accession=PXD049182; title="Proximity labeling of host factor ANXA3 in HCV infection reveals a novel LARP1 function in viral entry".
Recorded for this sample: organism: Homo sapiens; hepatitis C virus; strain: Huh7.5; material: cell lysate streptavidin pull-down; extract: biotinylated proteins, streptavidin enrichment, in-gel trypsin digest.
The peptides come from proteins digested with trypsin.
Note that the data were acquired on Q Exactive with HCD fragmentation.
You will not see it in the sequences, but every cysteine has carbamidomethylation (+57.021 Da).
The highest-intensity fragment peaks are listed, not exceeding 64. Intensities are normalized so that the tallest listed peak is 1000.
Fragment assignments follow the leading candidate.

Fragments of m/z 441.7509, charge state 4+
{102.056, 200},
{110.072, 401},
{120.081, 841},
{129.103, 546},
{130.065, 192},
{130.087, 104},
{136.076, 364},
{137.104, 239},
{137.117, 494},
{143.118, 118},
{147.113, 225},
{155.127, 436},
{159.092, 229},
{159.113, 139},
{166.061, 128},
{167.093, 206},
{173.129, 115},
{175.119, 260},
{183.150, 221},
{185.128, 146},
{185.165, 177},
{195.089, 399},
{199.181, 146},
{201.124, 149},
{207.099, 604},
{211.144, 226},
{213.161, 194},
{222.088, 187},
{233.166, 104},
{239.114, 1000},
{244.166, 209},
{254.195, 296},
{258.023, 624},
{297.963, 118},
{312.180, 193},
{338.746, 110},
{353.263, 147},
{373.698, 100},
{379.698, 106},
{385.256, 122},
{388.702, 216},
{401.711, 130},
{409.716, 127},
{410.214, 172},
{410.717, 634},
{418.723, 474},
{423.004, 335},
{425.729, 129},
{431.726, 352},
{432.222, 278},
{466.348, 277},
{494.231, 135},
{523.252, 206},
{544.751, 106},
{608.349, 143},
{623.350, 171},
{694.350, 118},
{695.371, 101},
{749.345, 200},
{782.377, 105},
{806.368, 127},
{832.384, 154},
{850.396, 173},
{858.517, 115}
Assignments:
102.056,immonium E
110.072,immonium H
137.117,y1-H2O+
155.127,y1+
239.114,b2+
254.195,y2+
338.746,y6++
353.263,y3+
466.348,y4+
494.231,b9++
544.751,b10++
Likeliest peptide: THPSGR[+10.0083]DPETPIIVVK[+8.0142] - 0.90
Modified residues: a heavy SILAC label on R6 and a heavy SILAC label on K16
Formula: C65[13C]12H128N16[15N]6O24
Error: +2.7 ppm
Backbone bonds with an ion: 7 of 15
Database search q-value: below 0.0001